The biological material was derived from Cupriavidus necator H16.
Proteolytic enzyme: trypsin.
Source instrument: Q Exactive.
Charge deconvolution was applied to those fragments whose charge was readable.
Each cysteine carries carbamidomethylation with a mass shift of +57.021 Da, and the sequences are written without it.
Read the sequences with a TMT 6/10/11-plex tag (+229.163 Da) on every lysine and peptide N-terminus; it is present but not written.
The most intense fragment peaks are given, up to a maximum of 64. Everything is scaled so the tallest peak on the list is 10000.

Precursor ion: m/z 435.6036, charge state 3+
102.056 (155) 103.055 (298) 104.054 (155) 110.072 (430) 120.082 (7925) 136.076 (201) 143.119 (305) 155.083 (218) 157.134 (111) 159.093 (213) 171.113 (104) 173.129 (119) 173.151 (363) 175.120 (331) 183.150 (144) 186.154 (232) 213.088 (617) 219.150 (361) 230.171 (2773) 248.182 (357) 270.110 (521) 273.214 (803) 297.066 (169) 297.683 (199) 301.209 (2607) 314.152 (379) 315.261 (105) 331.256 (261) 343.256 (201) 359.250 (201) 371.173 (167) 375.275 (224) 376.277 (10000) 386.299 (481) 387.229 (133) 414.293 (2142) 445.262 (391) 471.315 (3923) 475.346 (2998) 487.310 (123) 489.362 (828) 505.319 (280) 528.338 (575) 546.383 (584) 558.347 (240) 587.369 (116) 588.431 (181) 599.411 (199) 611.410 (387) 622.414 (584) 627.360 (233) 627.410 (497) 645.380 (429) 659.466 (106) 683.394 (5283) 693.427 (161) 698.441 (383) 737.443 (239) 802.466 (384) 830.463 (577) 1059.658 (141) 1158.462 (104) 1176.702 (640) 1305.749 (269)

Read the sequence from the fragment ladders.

Precursor neutral mass is 1303.789 Da (m/z 435.6036, charge state 3+).

y series (read from the C-terminus; start 19.018, water plus a proton):
y1 376.277: +357.259 = K(+229.16)
y2 475.346: +99.069 = V
y3 622.414: +147.068 = F
y4 737.443: +115.029 = D
Intact peptide (MH+) less the final y ion: 567.35 = a gap that this step does not resolve

b series (read from the N-terminus; start 1.007, a proton):
b1 301.209: +300.202 = A with the terminal +229.16
b2 414.293: +113.084 = L/I
b3 471.315: +57.022 = G
b5 683.394: +212.079 = possibly D + P (order not shown)
b6 830.463: +147.069 = F
Delta (MH+ - H2O - last b): 456.32 = possibly K(+229.16) + V (order not shown)

Across the two ladders, b 471.315 to the complement of y 737.443: 97.05 = P

The spectrum matches AIGPDFVK, whose calculated mass is 1303.791 Da. Telling L from I takes more than these masses.

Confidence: firm, 99%
Peaks accounted for:
ion	m/z
y1	376.277
y2	475.346
y3	622.414
y4	737.443
b1	301.209
b2	414.293
b3	471.315
b5	683.394
b6	830.463
y1-NH3	359.250
a1	273.214
a2	386.299
a6	802.466
internal-IG-CO	143.119
internal-GP	155.083
internal-IG	171.113
internal-PD	213.088
internal-GPD	270.110
imm F	120.082
whole tag	230.171